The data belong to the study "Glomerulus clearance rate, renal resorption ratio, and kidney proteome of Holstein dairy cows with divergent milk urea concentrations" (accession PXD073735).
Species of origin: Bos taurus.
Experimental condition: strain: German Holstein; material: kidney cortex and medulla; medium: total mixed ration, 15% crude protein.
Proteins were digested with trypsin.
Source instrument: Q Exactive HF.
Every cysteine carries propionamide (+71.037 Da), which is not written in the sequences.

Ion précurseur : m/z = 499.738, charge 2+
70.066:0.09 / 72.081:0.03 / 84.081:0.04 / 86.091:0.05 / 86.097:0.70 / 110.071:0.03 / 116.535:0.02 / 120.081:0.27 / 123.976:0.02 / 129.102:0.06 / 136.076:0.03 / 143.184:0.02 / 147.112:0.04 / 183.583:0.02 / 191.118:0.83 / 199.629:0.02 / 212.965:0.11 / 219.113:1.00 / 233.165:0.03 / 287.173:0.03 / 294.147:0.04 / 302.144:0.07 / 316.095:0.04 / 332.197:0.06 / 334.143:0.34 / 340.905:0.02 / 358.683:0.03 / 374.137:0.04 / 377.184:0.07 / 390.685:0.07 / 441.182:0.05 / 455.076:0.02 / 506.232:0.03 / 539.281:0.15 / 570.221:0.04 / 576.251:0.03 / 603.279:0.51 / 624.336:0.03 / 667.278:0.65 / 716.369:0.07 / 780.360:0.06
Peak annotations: 70.066 = Imm-P, 84.081 = Imm-K-NH3, 86.097 = Imm-L/I, 120.081 = Imm-F, 129.102 = y1-H2O, 147.112 = y1, 191.118 = a2, 219.113 = b2, 294.147 = y2, 302.144 = y5-CH4SO^2, 332.197 = b3, 334.143 = y5^2, 358.683 = y6-CH4SO^2, 374.137 = int. PEM(+15.99), 377.184 = y3-CH4SO, 390.685 = y6^2, 441.182 = y3, 570.221 = y4, 603.279 = y5-CH4SO, 667.278 = y5, 780.360 = y6
Sequence: AFLPEM(+15.99)M(+15.99)K, probability 0.99
Elemental formula: C44H71N9O13S2; Calculated monoisotopic mass: 997.4613 Da; Intensity explained: 86%; Bond coverage: 6 of 7; Protein match: Estradiol 17-beta-dehydrogenase 11 (HSD17B11, Q2KIS5); Location: 170-177; Protein's organism: Bos taurus